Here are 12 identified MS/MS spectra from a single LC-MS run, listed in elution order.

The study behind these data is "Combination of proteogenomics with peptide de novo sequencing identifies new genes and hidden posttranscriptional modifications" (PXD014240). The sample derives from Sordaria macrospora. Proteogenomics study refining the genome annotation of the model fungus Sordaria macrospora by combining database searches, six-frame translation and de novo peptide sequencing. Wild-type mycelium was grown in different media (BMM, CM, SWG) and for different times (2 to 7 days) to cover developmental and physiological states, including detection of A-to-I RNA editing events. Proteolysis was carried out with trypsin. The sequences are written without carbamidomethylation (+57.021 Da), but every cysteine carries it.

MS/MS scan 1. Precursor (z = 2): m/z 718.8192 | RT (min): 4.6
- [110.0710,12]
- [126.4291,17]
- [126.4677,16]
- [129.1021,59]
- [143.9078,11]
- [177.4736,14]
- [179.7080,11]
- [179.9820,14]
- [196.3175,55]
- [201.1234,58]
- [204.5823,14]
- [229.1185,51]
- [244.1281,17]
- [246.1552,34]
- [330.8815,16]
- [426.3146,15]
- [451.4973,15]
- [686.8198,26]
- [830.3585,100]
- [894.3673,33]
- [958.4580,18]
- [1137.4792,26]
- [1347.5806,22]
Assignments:
ion	m/z
y7-CH4SO	830.3585
a2	201.1234
b2	229.1185
y2	246.1552
y7	894.3673
p-CH4SO²⁺	686.8198
y9	1137.4792
y8-CH4SO	958.4580
Sequence: DLADKM(ox)ENEEAR
P(correct): 90%
Molecular formula: C56H93N17O25S | Monoisotopic mass: 1435.6249 Da | Matched intensity: 53% | Cleavages seen: 4 of 11 | Precursor neutral mass: 1435.624 Da | Order not shown by the fragments: D1-L2, D4-K5, M6-E10, A11-R12

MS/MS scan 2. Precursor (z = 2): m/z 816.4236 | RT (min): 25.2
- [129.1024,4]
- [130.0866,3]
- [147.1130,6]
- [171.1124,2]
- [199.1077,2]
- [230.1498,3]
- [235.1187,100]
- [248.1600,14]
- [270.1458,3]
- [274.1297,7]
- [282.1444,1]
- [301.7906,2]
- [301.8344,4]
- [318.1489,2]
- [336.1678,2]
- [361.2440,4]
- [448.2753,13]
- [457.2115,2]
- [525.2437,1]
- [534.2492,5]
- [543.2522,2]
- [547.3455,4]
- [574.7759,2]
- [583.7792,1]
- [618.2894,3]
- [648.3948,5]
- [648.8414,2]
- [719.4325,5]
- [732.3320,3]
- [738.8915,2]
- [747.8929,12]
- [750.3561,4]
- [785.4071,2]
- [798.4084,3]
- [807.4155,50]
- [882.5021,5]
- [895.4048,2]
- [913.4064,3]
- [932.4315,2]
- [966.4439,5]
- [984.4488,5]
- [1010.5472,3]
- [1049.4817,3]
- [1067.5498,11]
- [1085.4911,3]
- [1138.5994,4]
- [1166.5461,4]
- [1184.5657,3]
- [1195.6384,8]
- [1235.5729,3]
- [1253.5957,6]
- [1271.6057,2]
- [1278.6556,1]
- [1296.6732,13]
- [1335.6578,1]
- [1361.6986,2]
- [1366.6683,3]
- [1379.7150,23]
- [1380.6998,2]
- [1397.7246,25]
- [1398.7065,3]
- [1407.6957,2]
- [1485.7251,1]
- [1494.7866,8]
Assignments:
ion	m/z
b2	235.1187
p-H2O²⁺	807.4155
y14	1397.7246
y14-H2O	1379.7150
y2	248.1600
y4	448.2753
y13	1296.6732
y15²⁺	747.8929
y15	1494.7866
y12	1195.6384
y1	147.1130
b13-H2O	1253.5957
b11-H2O²⁺	534.2492
y7	719.4325
y6	648.3948
b10-H2O	966.4439
b10	984.4488
y8	882.5021
b8	750.3561
y5	547.3455
y3	361.2440
y1-H2O	129.1024
b12-H2O	1166.5461
y11	1138.5994
b14-H2O	1366.6683
b8-H2O	732.3320
b12	1184.5657
b9	913.4064
y1-NH3	130.0866
b11	1085.4911
y9	1010.5472
y2-H2O	230.1498
y15-H2O²⁺	738.8915
b9-H2O	895.4048
b13	1271.6057
int PT	199.1077
int PT-CO	171.1124
y13²⁺	648.8414
b9²⁺	457.2115
b11²⁺	543.2522
b3	336.1678
y14-NH3	1380.6998
y13-H2O	1278.6556
b12-H2O²⁺	583.7792
b15	1485.7251
Sequence: HPTTGAGQYATVSLTK
P(correct): 99%
Molecular formula: C71H114N20O24 | Monoisotopic mass: 1630.8315 Da | Matched intensity: 87% | Cleavages seen: 14 of 15 | Precursor neutral mass: 1630.833 Da | Order not shown by the fragments: A6-G7

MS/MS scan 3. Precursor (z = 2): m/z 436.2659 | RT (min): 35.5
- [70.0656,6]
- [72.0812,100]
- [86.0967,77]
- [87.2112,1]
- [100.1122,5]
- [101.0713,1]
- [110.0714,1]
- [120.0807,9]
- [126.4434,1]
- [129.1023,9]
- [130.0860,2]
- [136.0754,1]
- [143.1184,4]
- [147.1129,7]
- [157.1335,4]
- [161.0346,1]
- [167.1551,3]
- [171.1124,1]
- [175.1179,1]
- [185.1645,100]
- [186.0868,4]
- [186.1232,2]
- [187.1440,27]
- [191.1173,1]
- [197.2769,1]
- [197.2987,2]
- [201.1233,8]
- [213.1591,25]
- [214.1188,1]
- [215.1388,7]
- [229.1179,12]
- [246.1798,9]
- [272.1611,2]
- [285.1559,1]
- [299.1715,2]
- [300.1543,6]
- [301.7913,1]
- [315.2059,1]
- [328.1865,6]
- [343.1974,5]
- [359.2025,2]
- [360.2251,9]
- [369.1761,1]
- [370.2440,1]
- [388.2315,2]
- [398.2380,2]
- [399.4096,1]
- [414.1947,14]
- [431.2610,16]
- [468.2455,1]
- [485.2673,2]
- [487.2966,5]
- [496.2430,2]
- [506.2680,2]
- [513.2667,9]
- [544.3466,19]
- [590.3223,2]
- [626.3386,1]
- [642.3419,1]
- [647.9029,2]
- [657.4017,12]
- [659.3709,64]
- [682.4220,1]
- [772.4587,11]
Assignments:
ion	m/z
a2	185.1645
imm. V	72.0812
imm. L/I	86.0967
y6	659.3709
b2	213.1591
y5	544.3466
y4	431.2610
int DLAN	414.1947
int LD	229.1179
y7	772.4587
y2	246.1798
y1-H2O	129.1023
y3	360.2251
int LD-CO	201.1233
y1	147.1129
b3	328.1865
int DLA	300.1543
y3-NH3	343.1974
int AN	186.0868
int LAN	299.1715
int NV-CO	186.1232
y1-NH3	130.0860
int LANV	398.2380
y6-NH3	642.3419
int NV	214.1188
int ANV	285.1559
Sequence: VLDLANVK
P(correct): 99%
Molecular formula: C39H70N10O12 | Monoisotopic mass: 870.5175 Da | Matched intensity: 80% | Cleavages seen: 7 of 7 | Precursor neutral mass: 870.517 Da | Order not shown by the fragments: none

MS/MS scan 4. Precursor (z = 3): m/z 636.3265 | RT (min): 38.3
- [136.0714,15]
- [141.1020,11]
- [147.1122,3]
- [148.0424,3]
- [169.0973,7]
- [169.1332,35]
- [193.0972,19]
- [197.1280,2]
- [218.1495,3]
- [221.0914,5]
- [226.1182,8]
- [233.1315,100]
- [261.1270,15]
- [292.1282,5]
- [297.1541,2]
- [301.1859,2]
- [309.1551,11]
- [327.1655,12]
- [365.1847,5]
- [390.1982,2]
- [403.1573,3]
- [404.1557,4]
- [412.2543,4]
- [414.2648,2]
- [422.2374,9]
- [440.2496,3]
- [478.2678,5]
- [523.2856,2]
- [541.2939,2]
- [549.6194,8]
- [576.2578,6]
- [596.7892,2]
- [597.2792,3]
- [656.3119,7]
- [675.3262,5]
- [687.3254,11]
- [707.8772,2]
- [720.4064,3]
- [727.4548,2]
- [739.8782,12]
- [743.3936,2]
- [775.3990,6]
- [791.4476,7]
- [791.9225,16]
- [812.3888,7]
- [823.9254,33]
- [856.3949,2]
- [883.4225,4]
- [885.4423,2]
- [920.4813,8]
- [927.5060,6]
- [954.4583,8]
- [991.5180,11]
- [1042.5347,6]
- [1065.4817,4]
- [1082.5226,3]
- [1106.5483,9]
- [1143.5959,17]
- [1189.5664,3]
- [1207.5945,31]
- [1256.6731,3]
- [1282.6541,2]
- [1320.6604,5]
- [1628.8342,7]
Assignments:
ion	m/z
a2	233.1315
y16²⁺	823.9254
y11	1207.5945
y11-CH4SO	1143.5959
y16-CH4SO²⁺	791.9225
b2	261.1270
y14²⁺	739.8782
int PAGT	327.1655
int PA-CO	141.1020
y9	991.5180
y10	1106.5483
b5-CH4SO	422.2374
y8	920.4813
y16³⁺	549.6194
int PAG	226.1182
y16-H2O	1628.8342
int PA	169.0973
y7	791.4476
y15²⁺	775.3990
y3	365.1847
y12	1320.6604
y4	478.2678
y1	147.1122
y2	218.1495
int PAGTI	440.2496
y6	720.4064
y15-CH4SO²⁺	743.3936
int PAGTIT	541.2939
y3-CH4SO	301.1859
y14-CH4SO²⁺	707.8772
b6-CH4SO	523.2856
b2-CH4SO	197.1280
Sequence: M(ox)LPAGTITDAEANKLM(ox)AK
P(correct): 99%
Molecular formula: C80H139N21O28S2 | Monoisotopic mass: 1905.9540 Da | Matched intensity: 65% | Cleavages seen: 14 of 17 | Precursor neutral mass: 1905.958 Da | Order not shown by the fragments: M1-L2, G5-T6, N13-K14
Further peaks fit a co-eluting peptide: GYNSIYQQAAHVADQDK (3+, m/z 636.64): b2 221.0914, y3 390.1982, y5 576.2578, y6 675.3262, y7 812.3888, y8 883.4225, y9 954.4583, y10 1082.5226

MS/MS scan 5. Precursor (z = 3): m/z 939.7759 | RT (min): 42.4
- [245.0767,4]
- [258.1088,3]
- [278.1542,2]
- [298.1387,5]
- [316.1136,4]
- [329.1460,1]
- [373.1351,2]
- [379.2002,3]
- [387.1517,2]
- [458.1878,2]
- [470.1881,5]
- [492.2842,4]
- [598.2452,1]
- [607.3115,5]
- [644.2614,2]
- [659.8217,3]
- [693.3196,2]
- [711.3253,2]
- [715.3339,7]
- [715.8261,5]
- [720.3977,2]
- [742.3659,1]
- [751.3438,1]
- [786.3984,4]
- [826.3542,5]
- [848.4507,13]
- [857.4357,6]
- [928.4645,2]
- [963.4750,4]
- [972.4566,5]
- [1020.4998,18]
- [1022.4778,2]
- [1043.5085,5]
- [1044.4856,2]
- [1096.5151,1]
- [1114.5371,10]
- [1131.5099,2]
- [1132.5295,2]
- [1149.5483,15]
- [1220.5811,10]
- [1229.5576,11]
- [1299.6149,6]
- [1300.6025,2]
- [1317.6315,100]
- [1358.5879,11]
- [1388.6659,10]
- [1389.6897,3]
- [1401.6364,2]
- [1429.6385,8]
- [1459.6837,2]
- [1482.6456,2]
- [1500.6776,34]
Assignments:
ion	m/z
y13	1317.6315
b15	1500.6776
y10	1020.4998
y11	1149.5483
y8	848.4507
b12	1229.5576
b13	1358.5879
y12	1220.5811
b11	1114.5371
y14	1388.6659
b14	1429.6385
b14²⁺	715.3339
b8	857.4357
y13-H2O	1299.6149
b9	972.4566
b10	1043.5085
y5	607.3115
int PAE	298.1387
int PAEGD	470.1881
y4	492.2842
int EDA	316.1136
y9	963.4750
b7	786.3984
int DE	245.0767
y3	379.2002
int DAA	258.1088
y6	720.3977
y15	1459.6837
y13-NH3	1300.6025
int DAAD	373.1351
int EDAA	387.1517
y11-NH3	1132.5295
b15-H2O	1482.6456
y2	278.1542
int AADA	329.1460
b11-H2O	1096.5151
Sequence: VKKDEDAADAADEAAPAEGDGAIDLTMK
P(correct): 99%
Molecular formula: C116H189N31O48S | Monoisotopic mass: 2816.3022 Da | Matched intensity: 90% | Cleavages seen: 19 of 27 | Precursor neutral mass: 2816.306 Da | Order not shown by the fragments: V1-A7, G21-A22, M27-K28

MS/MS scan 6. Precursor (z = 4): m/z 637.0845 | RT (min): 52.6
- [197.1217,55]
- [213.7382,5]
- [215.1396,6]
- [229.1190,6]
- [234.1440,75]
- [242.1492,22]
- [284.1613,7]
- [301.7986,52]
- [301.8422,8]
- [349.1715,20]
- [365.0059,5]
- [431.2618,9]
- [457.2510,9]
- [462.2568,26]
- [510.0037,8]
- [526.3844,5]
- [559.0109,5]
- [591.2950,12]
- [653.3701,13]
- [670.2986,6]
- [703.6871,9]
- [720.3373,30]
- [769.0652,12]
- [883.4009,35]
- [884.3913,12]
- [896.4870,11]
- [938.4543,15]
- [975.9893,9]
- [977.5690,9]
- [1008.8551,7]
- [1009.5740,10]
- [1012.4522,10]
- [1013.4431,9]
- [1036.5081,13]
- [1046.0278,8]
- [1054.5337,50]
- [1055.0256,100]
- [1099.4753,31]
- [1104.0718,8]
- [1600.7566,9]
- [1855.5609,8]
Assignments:
ion	m/z
y2	234.1440
y19²⁺	1054.5337
y7	883.4009
y9	1099.4753
y6	720.3373
y4	462.2568
b3	242.1492
y3	349.1715
y5	591.2950
y8	1012.4522
y20²⁺	1104.0718
y19-NH3²⁺	1046.0278
int PVS	284.1613
int DL	229.1190
Sequence: AGLPVSAAARPVKDLSEYEELDSK
P(correct): 90%
Molecular formula: C111H181N29O39 | Monoisotopic mass: 2544.3071 Da | Matched intensity: 45% | Cleavages seen: 11 of 23 | Precursor neutral mass: 2544.309 Da | Order not shown by the fragments: A1-L3, S6-L15, S23-K24

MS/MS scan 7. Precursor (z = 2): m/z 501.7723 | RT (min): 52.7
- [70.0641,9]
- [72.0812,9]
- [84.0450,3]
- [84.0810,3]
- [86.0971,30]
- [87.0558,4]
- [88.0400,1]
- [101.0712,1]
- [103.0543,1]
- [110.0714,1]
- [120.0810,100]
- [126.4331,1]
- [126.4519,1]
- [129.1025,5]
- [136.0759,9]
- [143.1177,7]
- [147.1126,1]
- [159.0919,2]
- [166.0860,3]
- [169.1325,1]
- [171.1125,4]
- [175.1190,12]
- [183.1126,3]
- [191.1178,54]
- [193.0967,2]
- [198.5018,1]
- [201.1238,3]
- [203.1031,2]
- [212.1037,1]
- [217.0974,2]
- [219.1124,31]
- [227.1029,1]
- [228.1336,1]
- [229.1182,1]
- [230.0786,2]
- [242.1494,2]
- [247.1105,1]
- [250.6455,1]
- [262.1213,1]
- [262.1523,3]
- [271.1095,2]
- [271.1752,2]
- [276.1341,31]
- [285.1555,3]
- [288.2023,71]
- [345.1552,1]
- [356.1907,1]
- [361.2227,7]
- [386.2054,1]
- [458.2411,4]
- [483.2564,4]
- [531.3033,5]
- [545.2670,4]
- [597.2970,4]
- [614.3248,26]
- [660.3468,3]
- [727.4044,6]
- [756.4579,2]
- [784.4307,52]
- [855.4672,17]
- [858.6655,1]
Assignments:
ion	m/z
imm. F	120.0810
y2	288.2023
a2	191.1178
y7	784.4307
b2	219.1124
b3	276.1341
imm. L/I	86.0971
y5	614.3248
y8	855.4672
y1	175.1190
imm. P	70.0641
int GL-CO	143.1177
y6	727.4044
imm. N	87.0558
y5-NH3	597.2970
y4-NH3	483.2564
int GL	171.1125
int DI-CO	201.1238
int GLN	285.1555
y2-NH3	271.1752
int AGL	242.1494
imm. D	88.0400
int LN	228.1336
int NP	212.1037
int DI	229.1182
int AGLN	356.1907
y4²⁺	250.6455
y3-NH3	386.2054
Sequence: FAGLNPDIR
P(correct): 99%
Molecular formula: C45H71N13O13 | Monoisotopic mass: 1001.5294 Da | Matched intensity: 84% | Cleavages seen: 7 of 8 | Precursor neutral mass: 1001.530 Da | Order not shown by the fragments: P6-D7

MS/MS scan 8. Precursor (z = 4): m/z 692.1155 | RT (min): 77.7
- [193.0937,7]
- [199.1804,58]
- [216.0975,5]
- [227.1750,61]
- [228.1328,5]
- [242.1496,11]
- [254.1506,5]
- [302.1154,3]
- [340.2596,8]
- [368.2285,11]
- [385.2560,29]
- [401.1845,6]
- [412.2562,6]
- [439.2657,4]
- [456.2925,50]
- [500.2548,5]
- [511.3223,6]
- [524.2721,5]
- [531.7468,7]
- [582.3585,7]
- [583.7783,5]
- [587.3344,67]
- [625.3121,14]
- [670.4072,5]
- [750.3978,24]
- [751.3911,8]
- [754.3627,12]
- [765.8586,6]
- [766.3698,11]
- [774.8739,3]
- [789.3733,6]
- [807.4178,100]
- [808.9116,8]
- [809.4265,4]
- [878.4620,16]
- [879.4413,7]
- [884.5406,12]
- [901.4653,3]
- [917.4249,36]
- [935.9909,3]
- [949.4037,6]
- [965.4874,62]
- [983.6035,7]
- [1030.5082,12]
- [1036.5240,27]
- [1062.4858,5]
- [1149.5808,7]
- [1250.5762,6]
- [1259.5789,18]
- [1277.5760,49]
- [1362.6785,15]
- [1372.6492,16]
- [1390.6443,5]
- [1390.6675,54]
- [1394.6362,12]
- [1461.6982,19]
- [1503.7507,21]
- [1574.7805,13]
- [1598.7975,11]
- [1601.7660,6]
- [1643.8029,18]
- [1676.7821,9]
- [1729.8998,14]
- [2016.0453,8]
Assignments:
ion	m/z
y7	807.4178
y5	587.3344
y9	965.4874
b2	227.1750
a2	199.1804
y4	456.2925
y3	385.2560
y10	1036.5240
y6	750.3978
y8	878.4620
y3-NH3	368.2285
b3	340.2596
b20	2016.0453
int PGV	254.1506
int SQ	216.0975
y4-NH3	439.2657
b18-NH3²⁺	935.9909
Sequence: LILPGVGHFGHCLSQLASAGYMAPIR
P(correct): 90%
Molecular formula: C125H197N35O32S2 | Monoisotopic mass: 2764.4305 Da | Matched intensity: 50% | Cleavages seen: 10 of 25 | Precursor neutral mass: 2764.433 Da | Order not shown by the fragments: P4-L16, P24-R26
Further peaks fit a co-eluting peptide: AVALGVAVGSGYLYETTFEK (3+, m/z 692.36): b3 242.1496, b5 412.2562, b6 511.3223, y4 524.2721, b7 582.3585, y6 754.3627, y7 917.4249, y8 1030.5082

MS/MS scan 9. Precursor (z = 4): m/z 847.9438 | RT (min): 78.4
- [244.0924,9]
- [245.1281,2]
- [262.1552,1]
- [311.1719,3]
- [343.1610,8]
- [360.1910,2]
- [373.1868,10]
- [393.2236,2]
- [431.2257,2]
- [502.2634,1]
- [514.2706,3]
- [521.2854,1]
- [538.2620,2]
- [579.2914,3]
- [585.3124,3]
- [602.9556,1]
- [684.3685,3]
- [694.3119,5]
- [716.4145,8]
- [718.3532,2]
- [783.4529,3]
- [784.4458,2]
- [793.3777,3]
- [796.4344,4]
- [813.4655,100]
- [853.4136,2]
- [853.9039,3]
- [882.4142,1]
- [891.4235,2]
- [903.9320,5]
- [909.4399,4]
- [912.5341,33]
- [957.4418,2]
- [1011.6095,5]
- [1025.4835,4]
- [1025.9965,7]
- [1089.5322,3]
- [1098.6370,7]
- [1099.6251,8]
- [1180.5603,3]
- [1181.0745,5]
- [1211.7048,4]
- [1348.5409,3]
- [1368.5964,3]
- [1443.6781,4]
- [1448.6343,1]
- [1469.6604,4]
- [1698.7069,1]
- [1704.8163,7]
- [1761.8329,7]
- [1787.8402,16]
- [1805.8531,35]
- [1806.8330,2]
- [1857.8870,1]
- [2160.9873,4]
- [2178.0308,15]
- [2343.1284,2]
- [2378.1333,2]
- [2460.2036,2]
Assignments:
ion	m/z
y7	813.4655
b17	1805.8531
y8	912.5341
b17-H2O	1787.8402
b20	2178.0308
int PFQ	373.1868
y6	716.4145
y10	1098.6370
b16	1704.8163
y9	1011.6095
b22-NH3²⁺	1181.0745
b9	909.4399
b19²⁺	1025.4835
b20-NH3	2160.9873
y7-NH3	796.4344
b14	1443.6781
y11	1211.7048
b20²⁺	1089.5322
b22³⁺	793.3777
b22-H2O²⁺	1180.5603
y14-H2O²⁺	783.4529
b9-H2O	891.4235
b23-NH3	2460.2036
b22	2378.1333
int PF	245.1281
b5	521.2854
Sequence: LNGVHTASEPQTHAFNTPFQLSVVPPSMLLR
P(correct): 90%
Molecular formula: C152H238N42O44S | Monoisotopic mass: 3387.7398 Da | Matched intensity: 73% | Cleavages seen: 12 of 30 | Precursor neutral mass: 3387.746 Da | Order not shown by the fragments: L1-H5, T6-E9, P10-A14, F15-N16, P18-F19, P26-R31
Further peaks fit a co-eluting peptide: NEVPVYAASYVEDM(ox)YVDADFAR (3+, m/z 847.38): b2 244.0924, b3 343.1610, y3 393.2236, y5 579.2914, y6 694.3119

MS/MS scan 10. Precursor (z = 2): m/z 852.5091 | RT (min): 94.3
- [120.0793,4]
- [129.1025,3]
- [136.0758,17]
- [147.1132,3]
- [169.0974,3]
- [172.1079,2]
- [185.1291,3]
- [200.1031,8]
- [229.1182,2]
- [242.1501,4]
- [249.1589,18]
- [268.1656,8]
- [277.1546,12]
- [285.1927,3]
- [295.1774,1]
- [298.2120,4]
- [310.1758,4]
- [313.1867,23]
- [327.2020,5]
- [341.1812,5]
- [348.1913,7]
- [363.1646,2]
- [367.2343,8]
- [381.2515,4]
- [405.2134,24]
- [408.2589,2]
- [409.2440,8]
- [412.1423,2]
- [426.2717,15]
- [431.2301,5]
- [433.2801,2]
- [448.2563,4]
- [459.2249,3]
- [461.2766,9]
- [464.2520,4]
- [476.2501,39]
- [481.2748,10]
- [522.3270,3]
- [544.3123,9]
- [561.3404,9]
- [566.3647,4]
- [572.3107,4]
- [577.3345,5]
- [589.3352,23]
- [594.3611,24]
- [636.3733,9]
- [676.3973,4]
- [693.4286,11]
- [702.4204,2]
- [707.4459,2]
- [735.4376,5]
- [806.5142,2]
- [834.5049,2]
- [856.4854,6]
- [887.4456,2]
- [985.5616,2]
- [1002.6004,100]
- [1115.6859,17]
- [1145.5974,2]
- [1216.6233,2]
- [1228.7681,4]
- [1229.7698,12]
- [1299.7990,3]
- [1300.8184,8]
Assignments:
ion	m/z
y9	1002.6004
b4	476.2501
int PAVVNI	594.3611
b3	405.2134
int IQA	313.1867
b5	589.3352
a2	249.1589
y10	1115.6859
imm. Y	136.0758
int IQAL	426.2717
b2	277.1546
int PAVVN	481.2748
a5	561.3404
y5	636.3733
int QA	200.1031
int PAVV	367.2343
y3	409.2440
int PAV	268.1656
y6	735.4376
int VNI	327.2020
int IPAV	381.2515
y2	310.1758
b5-NH3	572.3107
int ALI	298.2120
y11	1228.7681
a4	448.2563
int IQ	242.1501
y12	1299.7990
b4-NH3	459.2249
int PA	169.0974
y1-H2O	129.1025
y1	147.1132
y4	522.3270
int AL	185.1291
b6	702.4204
y7	834.5049
y9-NH3	985.5616
int QA-CO	172.1079
Sequence: YIQALIPAVVNIVYK
P(correct): 99%
Molecular formula: C83H134N18O20 | Monoisotopic mass: 1703.0022 Da | Matched intensity: 79% | Cleavages seen: 12 of 14 | Precursor neutral mass: 1703.004 Da | Order not shown by the fragments: Y1-I2, P7-A8

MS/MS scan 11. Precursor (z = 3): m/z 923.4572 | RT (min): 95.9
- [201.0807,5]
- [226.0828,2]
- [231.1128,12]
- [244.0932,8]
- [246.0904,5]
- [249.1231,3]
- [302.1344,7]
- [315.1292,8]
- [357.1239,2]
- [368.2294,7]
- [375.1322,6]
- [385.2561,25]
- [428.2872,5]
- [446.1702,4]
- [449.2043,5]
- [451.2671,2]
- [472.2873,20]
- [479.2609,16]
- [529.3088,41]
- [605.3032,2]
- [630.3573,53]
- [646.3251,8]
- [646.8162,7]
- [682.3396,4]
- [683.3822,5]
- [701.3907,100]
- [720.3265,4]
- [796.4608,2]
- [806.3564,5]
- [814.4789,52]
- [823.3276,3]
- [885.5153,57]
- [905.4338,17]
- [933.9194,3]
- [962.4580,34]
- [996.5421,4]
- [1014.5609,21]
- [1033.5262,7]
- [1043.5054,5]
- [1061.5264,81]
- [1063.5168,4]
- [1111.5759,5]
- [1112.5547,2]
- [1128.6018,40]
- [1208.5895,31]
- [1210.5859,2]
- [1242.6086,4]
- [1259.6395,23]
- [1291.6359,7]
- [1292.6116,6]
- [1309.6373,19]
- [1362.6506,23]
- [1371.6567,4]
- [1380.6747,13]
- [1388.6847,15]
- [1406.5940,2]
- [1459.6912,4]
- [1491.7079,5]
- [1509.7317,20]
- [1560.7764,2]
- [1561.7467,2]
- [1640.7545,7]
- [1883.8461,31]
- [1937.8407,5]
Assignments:
ion	m/z
y7	701.3907
b10	1061.5264
y9	885.5153
y6	630.3573
y8	814.4789
y5	529.3088
y11	1128.6018
b9	962.4580
b11	1208.5895
b17	1883.8461
y3	385.2561
y12	1259.6395
y10	1014.5609
y4	472.2873
b14	1509.7317
b12	1309.6373
b8	905.4338
b4	479.2609
y13	1388.6847
b13	1380.6747
int FT-H2O	231.1128
int NE	244.0932
int NEA	315.1292
b12-H2O²⁺	646.3251
b15	1640.7545
int TAE	302.1344
b12-H2O	1291.6359
a10	1033.5262
y3-NH3	368.2294
int EMN	375.1322
y11-NH3	1111.5759
b14-H2O	1491.7079
int MN	246.0904
y7-H2O	683.3822
b18-NH3	1937.8407
int FTAE	449.2043
b10-H2O	1043.5054
y10-H2O	996.5421
y13-NH3	1371.6567
y12-NH3	1242.6086
int AEMN	446.1702
b17-NH3²⁺	933.9194
int FT	249.1231
int NE-H2O	226.0828
y8-H2O	796.4608
int EMN-H2O	357.1239
y15	1560.7764
a4	451.2671
Sequence: DLIHPDDVGVFTAEMNEAIATGSPLR
P(correct): 99%
Molecular formula: C120H190N32O41S | Monoisotopic mass: 2767.3487 Da | Matched intensity: 91% | Cleavages seen: 17 of 25 | Precursor neutral mass: 2767.350 Da | Order not shown by the fragments: D1-H4, P5-V8, P24-R26

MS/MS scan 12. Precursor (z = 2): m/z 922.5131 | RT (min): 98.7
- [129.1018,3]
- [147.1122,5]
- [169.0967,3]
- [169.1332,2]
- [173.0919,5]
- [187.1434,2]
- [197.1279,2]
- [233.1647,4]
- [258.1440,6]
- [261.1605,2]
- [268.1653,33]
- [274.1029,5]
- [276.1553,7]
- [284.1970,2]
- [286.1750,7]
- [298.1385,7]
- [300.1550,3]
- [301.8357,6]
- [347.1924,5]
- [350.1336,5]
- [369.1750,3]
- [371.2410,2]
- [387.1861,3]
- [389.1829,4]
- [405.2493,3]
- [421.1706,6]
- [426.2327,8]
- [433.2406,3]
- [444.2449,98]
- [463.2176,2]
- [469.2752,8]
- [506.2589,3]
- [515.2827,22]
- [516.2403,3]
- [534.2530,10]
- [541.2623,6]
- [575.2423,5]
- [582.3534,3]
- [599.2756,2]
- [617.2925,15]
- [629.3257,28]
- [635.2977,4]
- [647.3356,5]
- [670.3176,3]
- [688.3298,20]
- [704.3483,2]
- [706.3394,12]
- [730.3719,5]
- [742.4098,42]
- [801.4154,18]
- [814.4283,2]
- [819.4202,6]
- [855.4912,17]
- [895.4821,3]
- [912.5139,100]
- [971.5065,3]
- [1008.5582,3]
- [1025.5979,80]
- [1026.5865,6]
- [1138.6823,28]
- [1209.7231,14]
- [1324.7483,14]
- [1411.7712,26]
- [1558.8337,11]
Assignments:
ion	m/z
y9	912.5139
y4	444.2449
y10	1025.5979
y7	742.4098
b3-H2O	268.1653
y6	629.3257
y11	1138.6823
y14	1411.7712
y5	515.2827
b7-H2O	688.3298
b8-H2O	801.4154
y8	855.4912
b6-H2O	617.2925
y12	1209.7231
y13	1324.7483
b7	706.3394
y15	1558.8337
y4-H2O	426.2327
int PAE	298.1385
b3	286.1750
y2	276.1553
b8	819.4202
y2-H2O	258.1440
int FSDA	421.1706
int FSD	350.1336
y1	147.1122
y3	347.1924
int SDA	274.1029
b2	173.0919
int IF-CO	233.1647
b6	635.2977
int SDAI	387.1861
int APAE	369.1750
int AP	169.0967
a4	405.2493
y1-H2O	129.1018
y9-NH3	895.4821
int DAI	300.1550
b4	433.2406
int IFSD	463.2176
int ILG	284.1970
int IF	261.1605
Sequence: ATIFSDAILGILNAPAEK
P(correct): 99%
Molecular formula: C84H138N20O26 | Monoisotopic mass: 1843.0091 Da | Matched intensity: 88% | Cleavages seen: 16 of 17 | Precursor neutral mass: 1843.012 Da | Order not shown by the fragments: A1-T2